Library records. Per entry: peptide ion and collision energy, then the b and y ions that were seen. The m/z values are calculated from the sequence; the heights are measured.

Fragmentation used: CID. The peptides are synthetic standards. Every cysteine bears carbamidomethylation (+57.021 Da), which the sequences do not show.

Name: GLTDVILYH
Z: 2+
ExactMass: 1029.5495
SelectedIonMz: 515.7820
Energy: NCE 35
masses: [875.487, 860.451, 759.404, 712.424, 644.377, 599.340, 545.308, 487.271, 486.256, 432.224, 430.729, 387.187, 319.140, 273.158, 272.160, 171.113, 156.077]
heights: [60, 530, 270, 320, 210, 430, 1000, 140, 660, 660, 460, 150, 390, 10, 120, 110, 80]
annotation: ["b8+", "y7+", "y6+", "b7+", "y5+", "b6+", "y4+", "y8++", "b5+", "y3+", "y7++", "b4+", "y2+", "y4++", "b3+", "b2+", "y1+"]

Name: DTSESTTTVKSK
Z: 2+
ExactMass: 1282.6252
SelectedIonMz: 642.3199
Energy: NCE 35
masses: [1137.527, 1067.558, 1050.495, 980.526, 922.400, 851.483, 764.451, 663.404, 621.236, 584.806, 569.267, 562.356, 534.283, 525.751, 520.189, 490.767, 461.308, 433.157, 426.245, 362.240, 304.114, 234.145, 217.082]
heights: [118, 323, 735, 177, 29, 824, 412, 118, 323, 1000, 206, 294, 323, 471, 88, 59, 323, 29, 59, 177, 88, 706, 147]
annotation: ["b11+", "y10+", "b10+", "y9+", "b9+", "y8+", "y7+", "y6+", "b6+", "y11++", "b11++", "y5+", "y10++", "b10++", "b5+", "y9++", "y4+", "b4+", "y8++", "y3+", "b3+", "y2+", "b2+"]

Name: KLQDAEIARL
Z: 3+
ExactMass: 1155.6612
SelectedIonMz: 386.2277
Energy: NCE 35
masses: [685.352, 601.367, 556.309, 514.790, 513.291, 485.272, 472.324, 458.248, 435.240, 399.721, 394.219, 370.245, 359.240, 343.179, 336.706, 301.187, 288.203, 278.658, 243.140, 242.186, 236.666, 132.102]
heights: [630, 260, 300, 20, 210, 200, 900, 50, 100, 430, 40, 190, 1000, 530, 110, 140, 110, 300, 20, 40, 530, 170]
annotation: ["b6+", "y5+", "b5+", "y9++", "b9++", "b4+", "y4+", "y8++", "b8++", "b7++", "y7++", "b3+", "y3+", "b6++", "y6++", "y5++", "y2+", "b5++", "b4++", "b2+", "y4++", "y1+"]

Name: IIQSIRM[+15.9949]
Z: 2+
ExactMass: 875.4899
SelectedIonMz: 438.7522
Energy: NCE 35
masses: [763.413, 711.451, 650.329, 555.350, 522.270, 382.210, 356.229, 355.234, 325.668, 322.154, 227.175, 166.053]
heights: [30, 80, 1000, 20, 400, 60, 40, 210, 270, 120, 320, 30]
annotation: ["y6+", "b6+", "y5+", "b5+", "y4+", "y6++", "b6++", "b3+", "y5++", "y2+", "b2+", "y1+"]

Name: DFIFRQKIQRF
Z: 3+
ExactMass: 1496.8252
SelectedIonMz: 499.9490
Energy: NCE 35
masses: [935.510, 819.484, 807.415, 691.425, 679.356, 666.880, 618.372, 563.330, 561.830, 524.801, 488.296, 468.259, 450.246, 376.187, 346.216, 322.187, 282.169, 263.103, 166.086]
heights: [20, 10, 20, 30, 20, 30, 1000, 210, 790, 40, 220, 20, 160, 40, 20, 10, 40, 200, 20]
annotation: ["b7+", "y6+", "b6+", "y5+", "b5+", "b10++", "y9++", "y4+", "y8++", "b8++", "y7++", "b7++", "y3+", "b3+", "y5++", "y2+", "y4++", "b2+", "y1+"]

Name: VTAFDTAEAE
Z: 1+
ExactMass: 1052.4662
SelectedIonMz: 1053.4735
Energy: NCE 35
masses: [906.420, 853.357, 835.383, 782.320, 706.341, 635.252, 534.256, 520.225, 419.177]
heights: [1000, 70, 700, 90, 330, 170, 50, 40, 10]
annotation: ["b9+", "y8+", "b8+", "y7+", "b7+", "y6+", "b5+", "y5+", "y4+"]

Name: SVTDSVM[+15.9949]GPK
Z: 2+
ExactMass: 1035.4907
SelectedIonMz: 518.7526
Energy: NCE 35
masses: [890.392, 850.398, 793.340, 749.350, 736.318, 634.323, 589.283, 547.291, 490.214, 475.237, 448.222, 425.702, 403.182, 301.187, 288.155, 274.149, 244.166, 187.108]
heights: [30, 1000, 20, 172, 61, 121, 30, 51, 81, 30, 71, 616, 40, 101, 61, 20, 20, 192]
annotation: ["b9+", "y8+", "b8+", "y7+", "b7+", "y6+", "b6+", "y5+", "b5+", "y9++", "y4+", "y8++", "b4+", "y3+", "b3+", "y5++", "y2+", "b2+"]

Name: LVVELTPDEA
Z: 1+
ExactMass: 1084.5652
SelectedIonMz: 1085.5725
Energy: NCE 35
masses: [996.525, 972.488, 873.420, 867.482, 774.352, 752.455, 655.403, 645.309, 554.355, 532.225, 441.271, 431.177]
heights: [630, 60, 130, 80, 90, 20, 1000, 100, 90, 270, 60, 220]
annotation: ["b9+", "y9+", "y8+", "b8+", "y7+", "b7+", "b6+", "y6+", "b5+", "y5+", "b4+", "y4+"]

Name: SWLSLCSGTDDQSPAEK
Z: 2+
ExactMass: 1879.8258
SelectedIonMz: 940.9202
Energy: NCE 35
masses: [1734.728, 1607.722, 1605.685, 1494.638, 1437.595, 1407.606, 1350.563, 1294.522, 1222.505, 1134.491, 1107.478, 1047.459, 992.451, 990.437, 897.404, 891.403, 889.390, 834.381, 804.365, 774.363, 747.349, 659.336, 647.764, 587.319, 531.277, 524.233, 474.235, 445.199, 444.245, 387.203, 347.193, 276.155, 274.119]
heights: [180, 60, 60, 500, 430, 240, 320, 1000, 130, 790, 180, 650, 50, 240, 130, 50, 250, 140, 610, 270, 270, 130, 50, 120, 430, 30, 110, 80, 700, 90, 30, 30, 70]
annotation: ["b16+", "y15+", "b15+", "y14+", "b13+", "y13+", "b12+", "y12+", "b11+", "y11+", "b10+", "y10+", "b9+", "y9+", "y16++", "b8+", "y8+", "b7+", "y15++", "y7+", "b6+", "y6+", "y12++", "b5+", "y5+", "y10++", "b4+", "y8++", "y4+", "b3+", "y3+", "y2+", "b2+"]

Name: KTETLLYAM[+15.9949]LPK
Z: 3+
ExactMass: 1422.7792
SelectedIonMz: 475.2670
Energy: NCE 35
masses: [851.470, 849.472, 738.385, 686.408, 648.349, 639.344, 597.826, 590.818, 575.322, 573.324, 534.276, 533.304, 504.285, 482.780, 460.240, 426.238, 425.239, 369.696, 359.193, 357.250, 343.708, 288.165, 287.166, 252.646, 244.166, 230.150, 147.113]
heights: [66, 44, 813, 692, 66, 66, 11, 253, 561, 813, 88, 33, 187, 11, 275, 428, 286, 1000, 22, 66, 363, 99, 33, 11, 132, 22, 22]
annotation: ["y7+", "b7+", "y6+", "b6+", "y11++", "b11++", "y10++", "b10++", "y5+", "b5+", "b9++", "y9++", "y4+", "y8++", "b4+", "y7++", "b7++", "y6++", "b3+", "y3+", "b6++", "y5++", "b5++", "y4++", "y2+", "b2+", "y1+"]

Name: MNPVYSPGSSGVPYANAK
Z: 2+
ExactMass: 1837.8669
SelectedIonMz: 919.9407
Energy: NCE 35
masses: [1692.769, 1621.732, 1593.791, 1507.689, 1436.651, 1397.670, 1234.606, 1176.535, 1147.574, 1077.467, 1050.521, 1020.445, 993.500, 933.413, 906.468, 854.420, 846.381, 819.436, 797.399, 789.360, 762.414, 699.338, 692.307, 663.346, 605.275, 442.212, 403.230, 332.193]
heights: [20, 10, 20, 30, 30, 210, 500, 420, 720, 10, 30, 30, 30, 30, 50, 30, 20, 60, 1000, 40, 20, 10, 230, 650, 150, 80, 20, 30]
annotation: ["b17+", "b16+", "y16+", "b15+", "b14+", "y14+", "y13+", "b12+", "y12+", "b11+", "y11+", "b10+", "y10+", "b9+", "y9+", "y17++", "b8+", "y8+", "y16++", "b7+", "y7+", "y14++", "b6+", "y6+", "b5+", "b4+", "y4+", "y3+"]

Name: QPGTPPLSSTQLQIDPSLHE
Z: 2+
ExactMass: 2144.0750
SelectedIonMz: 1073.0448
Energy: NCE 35
masses: [1919.971, 1761.902, 1664.849, 1563.801, 1454.712, 1448.774, 1367.680, 1280.648, 1179.600, 1051.542, 1009.015, 999.518, 960.489, 938.458, 931.978, 881.455, 865.441, 810.399, 778.409, 697.315, 582.288]
heights: [36, 143, 36, 125, 161, 36, 107, 71, 36, 107, 54, 393, 143, 107, 36, 1000, 18, 107, 18, 268, 625]
annotation: ["y18+", "y16+", "y15+", "b15+", "y13+", "b14+", "y12+", "y11+", "y10+", "y9+", "y19++", "b19++", "y18++", "y8+", "y17++", "y16++", "b9+", "y7+", "b8+", "y6+", "y5+"]

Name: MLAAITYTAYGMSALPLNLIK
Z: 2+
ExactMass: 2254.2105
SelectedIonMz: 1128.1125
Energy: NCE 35
masses: [1996.028, 1882.944, 1768.901, 1755.935, 1655.817, 1654.887, 1558.764, 1491.824, 1445.680, 1390.776, 1374.643, 1319.739, 1287.611, 1156.571, 1099.654, 970.532, 968.614, 936.486, 881.582, 865.449, 810.545, 764.401, 746.416, 697.461, 601.338, 500.290, 487.324, 373.281]
heights: [20, 20, 50, 50, 50, 30, 610, 100, 150, 90, 110, 230, 140, 410, 230, 40, 310, 60, 170, 30, 320, 20, 20, 1000, 20, 20, 40, 20]
annotation: ["b19+", "b18+", "b17+", "y16+", "b16+", "y15+", "b15+", "y14+", "b14+", "y13+", "b13+", "y12+", "b12+", "b11+", "y10+", "y18++", "y9+", "b9+", "y8+", "b8+", "y7+", "b7+", "y14++", "y6+", "b6+", "b5+", "y4+", "y3+"]